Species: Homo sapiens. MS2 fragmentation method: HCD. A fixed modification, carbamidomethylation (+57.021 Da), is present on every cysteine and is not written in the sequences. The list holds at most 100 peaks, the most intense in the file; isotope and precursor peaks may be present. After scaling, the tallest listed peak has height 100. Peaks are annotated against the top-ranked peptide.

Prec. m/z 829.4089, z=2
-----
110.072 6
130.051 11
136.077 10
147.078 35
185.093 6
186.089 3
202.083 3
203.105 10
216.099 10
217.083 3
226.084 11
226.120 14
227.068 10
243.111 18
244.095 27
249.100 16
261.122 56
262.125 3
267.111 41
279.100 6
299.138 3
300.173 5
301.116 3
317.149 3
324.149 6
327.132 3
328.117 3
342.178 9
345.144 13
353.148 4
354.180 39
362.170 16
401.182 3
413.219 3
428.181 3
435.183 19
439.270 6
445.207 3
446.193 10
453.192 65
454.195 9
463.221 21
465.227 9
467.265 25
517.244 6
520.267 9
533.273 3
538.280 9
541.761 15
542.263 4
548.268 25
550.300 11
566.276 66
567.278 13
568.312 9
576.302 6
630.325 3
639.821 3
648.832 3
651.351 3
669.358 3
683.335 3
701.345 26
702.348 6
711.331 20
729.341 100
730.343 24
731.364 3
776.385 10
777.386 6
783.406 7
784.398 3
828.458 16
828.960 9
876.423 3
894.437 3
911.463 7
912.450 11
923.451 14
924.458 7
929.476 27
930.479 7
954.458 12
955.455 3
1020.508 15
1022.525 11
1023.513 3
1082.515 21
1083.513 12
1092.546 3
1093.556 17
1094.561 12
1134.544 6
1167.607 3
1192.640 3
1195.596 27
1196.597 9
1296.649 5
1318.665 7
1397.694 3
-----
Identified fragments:
  110.07 imm. H
  130.05 y1-NH3
  136.08 imm. Y
  147.08 y1
  185.09 internal TT-H2O
  203.11 internal TT
  216.10 internal TN
  226.12 internal PQ
  243.11 y2-H2O
  244.10 y2-NH3
  249.10 b2-H2O
  261.12 y2
  262.13 y2 iso1
  267.11 b2
  299.14 internal TTN-H2O
  300.17 internal WL
  317.15 internal TTN
  324.15 internal HW
  345.14 y3-NH3
  354.18 internal PQQ
  362.17 y3
  435.18 b3-H2O
  445.21 y4-H2O
  446.19 y4-NH3
  453.19 b3
  454.20 b3 iso1
  463.22 y4
  467.27 internal PQQI
  517.24 internal YPQQ
  538.28 a4
  541.76 b8(2+)
  542.26 b8(2+) iso1
  548.27 b4-H2O
  566.28 b4
  567.28 b4 iso1
  568.31 internal PQQIT
  576.30 y5
  639.82 b10-H2O(2+)
  648.83 b10(2+)
  669.36 internal PQQITT
  701.35 a5
  702.35 a5 iso1
  711.33 b5-H2O
  729.34 b5
  730.34 b5 iso1
  911.46 y8-H2O
  912.45 y8-NH3
  929.48 y8
  930.48 y8 iso1
  954.46 b7
  955.46 b7 iso1
  1082.52 b8
  1083.51 b8 iso1
  1092.55 y9
  1167.61 a9
  1195.60 b9
  1196.60 b9 iso1
  1296.65 b10
  1397.69 b11
Peptide matches:
1. EHWLYPQQITTNQ: 0.99
Modifications: none
Precursor error: +8.2 ppm
Share of listed intensity explained: 79%
Backbone bonds with an ion: 10 of 12
Protein match: tRNA wybutosine-synthesizing protein 2 homolog (TRMT12, Q53H54)
Position in protein: 358-370
Organism: Homo sapiens